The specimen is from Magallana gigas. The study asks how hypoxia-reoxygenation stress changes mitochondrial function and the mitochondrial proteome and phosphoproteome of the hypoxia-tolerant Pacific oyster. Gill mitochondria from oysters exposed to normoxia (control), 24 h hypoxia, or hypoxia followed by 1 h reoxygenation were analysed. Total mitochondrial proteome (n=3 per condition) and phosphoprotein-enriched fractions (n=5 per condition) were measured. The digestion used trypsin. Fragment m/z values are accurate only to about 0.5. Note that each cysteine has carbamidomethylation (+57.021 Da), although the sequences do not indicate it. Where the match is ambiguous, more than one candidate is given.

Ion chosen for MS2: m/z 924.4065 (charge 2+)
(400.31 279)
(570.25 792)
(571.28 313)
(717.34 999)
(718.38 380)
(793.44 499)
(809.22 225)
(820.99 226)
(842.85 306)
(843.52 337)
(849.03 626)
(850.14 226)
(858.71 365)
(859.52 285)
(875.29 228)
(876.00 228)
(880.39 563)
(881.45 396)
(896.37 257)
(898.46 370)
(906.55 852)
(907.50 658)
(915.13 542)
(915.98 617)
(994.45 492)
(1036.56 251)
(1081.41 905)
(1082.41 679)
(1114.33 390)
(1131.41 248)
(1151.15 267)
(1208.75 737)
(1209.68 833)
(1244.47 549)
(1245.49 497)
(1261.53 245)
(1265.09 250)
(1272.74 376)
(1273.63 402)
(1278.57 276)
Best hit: LTDNCYSNYFGLHMI
Assignment confidence: very strong, 99%
PTMs: only the fixed ones
Elemental formula: C82H118N20O25S2
Monoisotopic mass: 1846.8018 Da
Error: -1.8 ppm
Intensity explained: 48%
Bonds covered: 8 of 14
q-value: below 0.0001
Precursor neutral mass: 1846.798 Da
Order not fixed by the main ion series: L1-C5, G11-L12, M14-I15
Assignments:
* 400.31 = y3
* 570.25 = y5
* 571.28 = y5 M+1
* 717.34 = y6
* 718.38 = y6 M+1
* 793.44 = b13(2+)
* 880.39 = y7
* 881.45 = y7 M+1
* 915.13 = p-H2O(2+)
* 994.45 = y8
* 1081.41 = y9
* 1082.41 = y9 M+1
* 1131.41 = b9
* 1244.47 = y10
* 1245.49 = y10 M+1
* 1261.53 = b10-NH3
* 1278.57 = b10